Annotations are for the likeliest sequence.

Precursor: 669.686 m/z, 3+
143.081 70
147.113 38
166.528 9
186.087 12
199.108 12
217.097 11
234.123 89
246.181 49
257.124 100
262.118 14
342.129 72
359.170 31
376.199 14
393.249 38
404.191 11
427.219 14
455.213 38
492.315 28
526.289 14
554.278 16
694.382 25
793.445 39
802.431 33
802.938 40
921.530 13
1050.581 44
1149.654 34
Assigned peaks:
| m/z | ion |
|---|---|
| 147.11 | y1 |
| 246.18 | y2 |
| 393.25 | y3 |
| 492.32 | y4 |
| 694.38 | y6 |
| 793.45 | y7 |
| 1050.58 | y9 |
| 1149.65 | y10 |
| 802.43 | y14^2 |
| 143.08 | b2 |
| 257.12 | b3 |
| 404.19 | b4 |
| 376.20 | a4 |
| 186.09 | int. AN |
| 234.12 | int. NF-28 |
| 262.12 | int. NF |
| 342.13 | int. PED |
| 359.17 | int. NFP |
| 455.21 | int. PEDL |
| 554.28 | int. PEDLV |
| 802.94 | y14^2 iso1 |
Potential peptides:
* AANFPEDLVEKVSDVFVK (prob. 99%)
Modifications: none | Elemental formula: C92H143N21O29 | Backbone bonds with an ion: 11 of 17 | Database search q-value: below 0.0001 | Protein: Succinate--CoA ligase [ADP-forming] subunit beta (sucC, A0AAD3X1V0) | Observed mass: 2006.036 Da

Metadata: The biological material was derived from Microbacterium sp. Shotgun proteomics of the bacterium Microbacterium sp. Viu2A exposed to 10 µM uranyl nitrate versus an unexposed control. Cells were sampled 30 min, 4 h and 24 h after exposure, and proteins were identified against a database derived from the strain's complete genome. The sample: strain: Viu2A. Protein cleavage by trypsin. Acquired on Q Exactive HF.